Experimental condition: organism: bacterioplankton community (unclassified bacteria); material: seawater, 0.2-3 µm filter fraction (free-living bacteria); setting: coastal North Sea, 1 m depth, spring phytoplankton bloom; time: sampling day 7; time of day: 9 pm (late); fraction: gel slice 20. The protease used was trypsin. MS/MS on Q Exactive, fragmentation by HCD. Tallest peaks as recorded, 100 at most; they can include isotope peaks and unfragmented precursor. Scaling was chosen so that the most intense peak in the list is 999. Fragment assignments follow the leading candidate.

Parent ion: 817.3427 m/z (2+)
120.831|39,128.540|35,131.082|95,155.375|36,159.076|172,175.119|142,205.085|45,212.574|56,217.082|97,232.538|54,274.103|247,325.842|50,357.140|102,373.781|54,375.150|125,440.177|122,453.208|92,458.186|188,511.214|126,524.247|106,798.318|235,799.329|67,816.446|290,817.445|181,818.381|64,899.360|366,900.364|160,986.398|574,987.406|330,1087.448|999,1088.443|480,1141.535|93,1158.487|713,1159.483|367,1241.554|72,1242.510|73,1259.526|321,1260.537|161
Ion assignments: 131.082 is a_2, 159.076 is b_2, 175.119 is y_1, 217.082 is internal DT, 274.103 is b_3, 357.140 is b_4-H2O, 375.150 is b_4, 453.208 is y_3, 458.186 is b_5-H2O, 524.247 is y_4, 798.318 is y_6, 899.360 is y_7, 900.364 is y_7 iso1, 986.398 is y_8, 987.406 is y_8 iso1, 1087.448 is y_9, 1088.443 is y_9 iso1, 1158.487 is y_10, 1159.483 is y_10 iso1, 1242.510 is y_11-NH3, 1259.526 is y_11, 1260.537 is y_11 iso1
Assignment: SADTTATSTNC[Carbamidomethyl]AYDR
Chance of being right: 99%
Other candidates: none found
PTMs: carbamidomethylation on C11 | Chemical formula: C63H100N20O29S | Share of listed intensity explained: 82% | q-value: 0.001 | Observed mass: 1632.671 Da | Cleavage: one end was not made by the enzyme | Order not fixed by the main ion series: S1-A2, N10-C11, Y13-D14